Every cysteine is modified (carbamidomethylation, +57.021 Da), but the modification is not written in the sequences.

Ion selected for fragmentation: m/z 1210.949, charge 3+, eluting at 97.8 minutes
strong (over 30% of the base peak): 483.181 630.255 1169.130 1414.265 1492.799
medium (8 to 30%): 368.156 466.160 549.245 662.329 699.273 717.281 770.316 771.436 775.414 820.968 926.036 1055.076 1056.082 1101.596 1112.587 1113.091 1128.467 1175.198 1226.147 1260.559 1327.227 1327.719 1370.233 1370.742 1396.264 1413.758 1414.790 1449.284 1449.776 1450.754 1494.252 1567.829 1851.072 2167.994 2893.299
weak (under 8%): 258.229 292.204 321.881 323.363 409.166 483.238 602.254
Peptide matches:
1. QQQDFSASSTTILDEEPIVNRGLAAALLLCQNK (fairly confident)
Modifications: only the fixed ones
Molecular formula: C155H256N44O54S
Cleavages seen: 14 of 32
Organism: Homo sapiens
Order not shown by the fragments: Q1-F5, S9-I12, P17-I18, N20-L23, A24-L27, C30-K33
Peak assignments: 483.181 -> b4-NH3, 1169.130 -> y21++, 630.255 -> b5-NH3, 1492.799 -> y28++, 926.036 -> y17++, 1370.742 -> y25++ 13C, 1449.776 -> y27++ 13C, 549.245 -> y4, 368.156 -> b3-NH3, 717.281 -> b6-NH3, 1113.091 -> y20++ 13C, 1370.233 -> y25++, 771.436 -> y14++, 662.329 -> y5, 775.414 -> y6, 1413.758 -> y26++, 1851.072 -> y17, 1449.284 -> y27++, 1055.076 -> y19++, 820.968 -> y15++, 1101.596 -> y10, 1112.587 -> y20++

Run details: The biological source of the sample is Homo sapiens. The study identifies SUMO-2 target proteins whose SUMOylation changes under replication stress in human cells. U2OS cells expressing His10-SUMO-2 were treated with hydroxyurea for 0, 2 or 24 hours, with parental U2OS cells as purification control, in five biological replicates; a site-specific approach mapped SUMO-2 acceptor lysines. Conditions of this sample: strain: U2OS; treatment: hydroxyurea; time: 2 h; extract: His10-SUMO-2 conjugate purification (denaturing). Proteins were cut into peptides with trypsin. The technique used to fragment the peptides was HCD.